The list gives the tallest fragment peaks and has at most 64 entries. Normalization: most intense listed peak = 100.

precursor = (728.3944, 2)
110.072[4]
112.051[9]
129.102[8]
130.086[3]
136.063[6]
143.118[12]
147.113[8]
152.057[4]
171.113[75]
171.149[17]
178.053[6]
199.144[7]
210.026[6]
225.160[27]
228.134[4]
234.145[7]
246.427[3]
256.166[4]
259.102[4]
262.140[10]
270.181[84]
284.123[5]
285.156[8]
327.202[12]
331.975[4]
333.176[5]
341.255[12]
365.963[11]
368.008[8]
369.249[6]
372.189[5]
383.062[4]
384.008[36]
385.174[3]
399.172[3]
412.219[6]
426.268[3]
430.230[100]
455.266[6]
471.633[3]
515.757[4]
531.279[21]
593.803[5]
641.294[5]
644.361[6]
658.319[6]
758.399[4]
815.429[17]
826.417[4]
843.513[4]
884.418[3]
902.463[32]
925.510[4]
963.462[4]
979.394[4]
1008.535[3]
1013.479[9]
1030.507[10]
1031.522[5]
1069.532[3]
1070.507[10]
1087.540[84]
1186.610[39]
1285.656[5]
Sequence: VAVVGQSGNLTPADK
Reliability: very strong
Modifications: none
Elemental formula: C62H106N18O22
Monoisotopic mass: 1454.7729 Da
Precursor mass error: +0.9 ppm
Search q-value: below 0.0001
Organism: Staphylococcus aureus
Assigned peaks: y1-H2O = 129.102; y1-NH3 = 130.086; a2 = 143.118; y1 = 147.113; b2 = 171.113; int. VV-CO = 171.149; int. VV = 199.144; int. NL = 228.134; int. VVG = 256.166; int. SGN = 259.102; y2 = 262.140; b3 = 270.181; int. PAD = 284.123; int. VGQ = 285.156; int. AVVG = 327.202; y3 = 333.176; a4 = 341.255; b4 = 369.249; int. VGQS = 372.189; int. TPAD = 385.174; y4-H2O = 412.219; b5 = 426.268; y4 = 430.230; y10²⁺ = 515.757; y5 = 531.279; y12²⁺ = 593.803; y6 = 644.361; y7 = 758.399; y8 = 815.429; y9 = 902.463; b10 = 925.510; b11-H2O = 1008.535; y10-NH3 = 1013.479; y10 = 1030.507; y11-H2O = 1069.532; y11-NH3 = 1070.507; y11 = 1087.540; y12 = 1186.610; y13 = 1285.656

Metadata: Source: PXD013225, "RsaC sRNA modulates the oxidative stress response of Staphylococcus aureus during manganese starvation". The sample under study is from Staphylococcus aureus. Sample details: material: cytoplasmic proteins; method: label-free nanoLC-MS/MS. Peptides were produced with trypsin as the protease.